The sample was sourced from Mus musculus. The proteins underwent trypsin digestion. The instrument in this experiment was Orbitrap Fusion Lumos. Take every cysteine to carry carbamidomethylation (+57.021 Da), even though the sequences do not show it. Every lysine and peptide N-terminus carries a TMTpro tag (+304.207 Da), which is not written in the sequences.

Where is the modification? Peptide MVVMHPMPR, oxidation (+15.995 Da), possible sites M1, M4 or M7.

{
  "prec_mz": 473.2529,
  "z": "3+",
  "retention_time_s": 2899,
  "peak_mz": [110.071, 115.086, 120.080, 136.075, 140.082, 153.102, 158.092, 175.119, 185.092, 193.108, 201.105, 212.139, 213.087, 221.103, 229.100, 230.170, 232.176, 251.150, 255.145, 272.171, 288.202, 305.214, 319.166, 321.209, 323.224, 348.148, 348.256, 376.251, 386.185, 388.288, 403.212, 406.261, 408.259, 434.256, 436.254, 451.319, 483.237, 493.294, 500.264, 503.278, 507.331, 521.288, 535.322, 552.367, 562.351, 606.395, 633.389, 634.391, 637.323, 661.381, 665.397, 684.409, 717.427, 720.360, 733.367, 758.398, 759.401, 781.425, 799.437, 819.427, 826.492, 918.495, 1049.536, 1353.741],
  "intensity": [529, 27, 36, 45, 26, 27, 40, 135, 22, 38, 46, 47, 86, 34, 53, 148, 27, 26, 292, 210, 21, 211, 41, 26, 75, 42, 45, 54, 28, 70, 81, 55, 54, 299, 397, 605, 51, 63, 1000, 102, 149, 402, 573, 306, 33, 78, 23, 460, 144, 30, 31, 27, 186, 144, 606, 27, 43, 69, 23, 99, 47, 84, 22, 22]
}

MVVM(+15.99)HPMPR, with M4 as the site. The evidence from b1 at 436.254, b2 at 535.322 and b3 at 634.391 fits M4 and not M1. Modification at M4 explains y3 at 403.212, y4 at 500.264 and y5 at 637.323; modification at M7 does not.

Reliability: very strong, 99%
Peak labels:
ion	m/z
immonium H	110.07
y1-NH3	158.09
y1	175.12
PM-CO internal	201.11
PM internal	229.10
y2-NH3	255.15
y2	272.17
tag ion	305.21
y5++	319.17
y3-NH3	386.19
y3	403.21
a1	408.26
b1	436.25
y4-NH3	483.24
y4	500.26
a2	507.33
b2	535.32
a3	606.40
b3	634.39
y5	637.32
b4-CH4SO	717.43
y6-CH4SO	720.36
b4	781.43
y7-CH4SO	819.43
y8-CH4SO	918.50